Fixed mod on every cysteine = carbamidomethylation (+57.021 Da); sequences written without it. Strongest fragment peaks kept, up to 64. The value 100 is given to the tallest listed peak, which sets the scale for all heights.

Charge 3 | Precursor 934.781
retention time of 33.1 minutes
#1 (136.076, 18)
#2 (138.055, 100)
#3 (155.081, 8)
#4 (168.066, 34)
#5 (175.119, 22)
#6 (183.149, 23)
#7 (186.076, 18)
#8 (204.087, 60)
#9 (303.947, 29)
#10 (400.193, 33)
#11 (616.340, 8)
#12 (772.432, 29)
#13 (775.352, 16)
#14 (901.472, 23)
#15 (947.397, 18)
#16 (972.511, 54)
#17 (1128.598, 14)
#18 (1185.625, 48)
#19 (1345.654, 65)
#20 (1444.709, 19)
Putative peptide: RQDSCKGDSGGPLVCGGVAEGVVTSGPR
Probability: 90%
Modified residues: only the fixed ones | Theoretical neutral mass: 2801.3185 Da | Explained intensity: 56% | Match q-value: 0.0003 | Source protein: Complement factor D (A0A3Q2LBP6)
Fragment assignments: 1345.654 -> y14; 972.511 -> y10; 1185.625 -> y13; 400.193 -> b3; 772.432 -> y8; 901.472 -> y9; 175.119 -> y1; 1444.709 -> y15; 947.397 -> b8; 775.352 -> b6; 1128.598 -> y12; 616.340 -> y6; 155.081 -> int GP

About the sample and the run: Sample source (organism): Equus caballus. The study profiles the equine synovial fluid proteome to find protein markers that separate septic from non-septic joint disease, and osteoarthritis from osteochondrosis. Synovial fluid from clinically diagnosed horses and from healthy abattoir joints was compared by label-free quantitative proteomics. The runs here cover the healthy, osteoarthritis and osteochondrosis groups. The sample: material: synovial fluid; health: osteochondrosis; extract: ProteoMiner low-abundance protein enrichment, on-bead tryptic digest. The digestion used trypsin. Instrument of acquisition: Q Exactive.